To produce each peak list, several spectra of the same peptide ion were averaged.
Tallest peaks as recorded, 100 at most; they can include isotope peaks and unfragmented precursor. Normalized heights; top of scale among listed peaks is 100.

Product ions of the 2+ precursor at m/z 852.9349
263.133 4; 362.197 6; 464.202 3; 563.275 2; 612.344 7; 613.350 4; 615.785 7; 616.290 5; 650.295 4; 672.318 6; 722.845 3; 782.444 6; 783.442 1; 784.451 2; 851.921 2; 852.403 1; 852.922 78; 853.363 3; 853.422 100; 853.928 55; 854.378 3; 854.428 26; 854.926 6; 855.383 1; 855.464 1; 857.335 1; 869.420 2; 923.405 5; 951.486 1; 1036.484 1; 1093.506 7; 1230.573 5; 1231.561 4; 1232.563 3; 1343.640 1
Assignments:
263.13	b_2
362.20	b_3
464.20	y_4
563.28	y_5
612.34	b_5
613.35	b_5 13C
615.79	y_12^2+
616.29	y_12^2+ 13C
650.30	y_6
672.32	y_13^2+
782.44	b_7
783.44	b_7 13C
852.92	prec^2+
853.42	prec^2+ 13C
853.93	prec^2+ 13C2
854.43	prec^2+ 13C3
923.41	y_9
1036.48	y_10
1093.51	y_11
1230.57	y_12
1231.56	y_12 13C
1232.56	y_12 13C2
1343.64	y_13
Possible peptides:
1) YVVIHGIASDSVAN[Deamidated]MK (99%)
Calculated monoisotopic mass: 1703.8553 Da
Intensity explained: 93%
Bonds covered: 9 of 15

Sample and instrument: Sampled organism(s): Zea mays. Fragmentation was carried out by CID.